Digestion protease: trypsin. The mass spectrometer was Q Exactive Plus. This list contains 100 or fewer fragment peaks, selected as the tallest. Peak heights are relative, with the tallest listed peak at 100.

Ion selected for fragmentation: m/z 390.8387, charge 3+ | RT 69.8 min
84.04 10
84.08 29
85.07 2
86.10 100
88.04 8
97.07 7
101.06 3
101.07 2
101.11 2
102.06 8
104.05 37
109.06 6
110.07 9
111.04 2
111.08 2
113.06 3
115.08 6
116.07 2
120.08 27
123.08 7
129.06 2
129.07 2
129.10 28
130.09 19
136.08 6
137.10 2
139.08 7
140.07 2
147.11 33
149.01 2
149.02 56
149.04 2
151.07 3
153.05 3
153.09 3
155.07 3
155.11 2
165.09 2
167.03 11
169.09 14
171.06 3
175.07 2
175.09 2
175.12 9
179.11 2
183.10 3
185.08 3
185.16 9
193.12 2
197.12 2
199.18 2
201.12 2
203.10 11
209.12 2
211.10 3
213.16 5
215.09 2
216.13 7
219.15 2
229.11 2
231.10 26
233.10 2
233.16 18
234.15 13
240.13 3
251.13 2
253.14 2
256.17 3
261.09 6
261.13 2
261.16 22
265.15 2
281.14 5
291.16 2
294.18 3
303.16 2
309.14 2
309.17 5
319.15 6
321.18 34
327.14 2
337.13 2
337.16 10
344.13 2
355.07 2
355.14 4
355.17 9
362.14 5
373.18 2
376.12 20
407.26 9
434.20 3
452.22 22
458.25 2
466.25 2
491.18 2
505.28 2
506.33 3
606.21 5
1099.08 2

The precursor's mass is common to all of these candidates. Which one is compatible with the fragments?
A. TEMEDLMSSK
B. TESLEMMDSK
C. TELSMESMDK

Result: A, TEMEDLMSSK. Count of matched b and y ions: 8 for A, 3 for B and 2 for C.

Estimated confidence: secure, 99%
Ions assigned: 147.11 is y1, 234.15 is y2, 321.18 is y3, 452.22 is y4, 231.10 is b2, 362.14 is b3, 491.18 is b4, 606.21 is b5, 129.10 is y1-H2O, 130.09 is y1-NH3, 216.13 is y2-H2O, 109.06 is y2-NH3^2, 303.16 is y3-H2O, 434.20 is y4-H2O, 344.13 is b3-H2O, 203.10 is a2, 175.07 is internal SS, 233.10 is internal EM-CO, 261.09 is internal EM, 376.12 is internal MED, 84.04 is imm E-H2O, 84.08 is imm K-NH3, 86.10 is imm L/I, 88.04 is imm D, 101.11 is imm K, 102.06 is imm E, 104.05 is imm M